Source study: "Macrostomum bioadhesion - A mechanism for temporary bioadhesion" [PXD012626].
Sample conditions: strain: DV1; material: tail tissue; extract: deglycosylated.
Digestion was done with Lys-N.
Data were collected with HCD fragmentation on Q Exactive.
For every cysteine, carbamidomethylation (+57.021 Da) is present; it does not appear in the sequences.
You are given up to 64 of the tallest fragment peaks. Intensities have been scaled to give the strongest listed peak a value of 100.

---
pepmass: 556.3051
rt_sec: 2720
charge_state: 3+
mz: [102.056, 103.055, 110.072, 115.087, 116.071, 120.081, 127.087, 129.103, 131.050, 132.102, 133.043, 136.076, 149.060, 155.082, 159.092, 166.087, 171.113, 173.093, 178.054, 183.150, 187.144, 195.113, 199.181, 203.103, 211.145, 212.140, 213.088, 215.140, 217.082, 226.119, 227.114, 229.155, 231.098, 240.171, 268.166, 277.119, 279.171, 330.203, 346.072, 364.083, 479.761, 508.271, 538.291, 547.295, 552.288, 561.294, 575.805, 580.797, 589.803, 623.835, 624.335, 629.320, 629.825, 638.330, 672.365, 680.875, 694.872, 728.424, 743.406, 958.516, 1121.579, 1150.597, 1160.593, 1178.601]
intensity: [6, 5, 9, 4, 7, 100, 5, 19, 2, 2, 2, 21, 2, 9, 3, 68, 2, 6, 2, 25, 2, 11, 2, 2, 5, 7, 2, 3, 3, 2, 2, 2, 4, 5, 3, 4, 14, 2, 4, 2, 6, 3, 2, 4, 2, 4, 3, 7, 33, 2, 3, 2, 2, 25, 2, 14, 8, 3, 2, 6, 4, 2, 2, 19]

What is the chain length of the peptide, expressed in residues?
Residues: 14.

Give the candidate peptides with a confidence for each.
{"KCIRAVTEYGPIIF": 0.99}

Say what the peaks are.
166.087 is y1 +F, 279.171 is y2 +I, 728.424 is b6, 958.516 is b8 +TE, 479.761 is b8(2+), 1121.579 is b9 +Y, 561.294 is b9(2+), 1178.601 is b10 +G, 589.803 is b10(2+), 638.330 is b11(2+) +P, 694.872 is b12(2+) +I, 552.288 is b9-18(2+), 1160.593 is b10-18, 580.797 is b10-18(2+), 629.320 is b11-18(2+), 1150.597 is a10, 127.087 is GP-28 internal, 155.082 is GP internal, 171.113 is AV internal, 183.150 is PI-28 internal, 203.103 is TE-28 internal, 211.145 is PI internal, 213.088 is TE-18 internal, 231.098 is TE internal, 268.166 is GPI internal, 102.056 is Imm-E, 120.081 is Imm-F, 133.043 is Imm-C(cam), 136.076 is Imm-Y, 629.825 is b11-18(2+) iso1

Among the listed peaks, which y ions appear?
y1 and y2.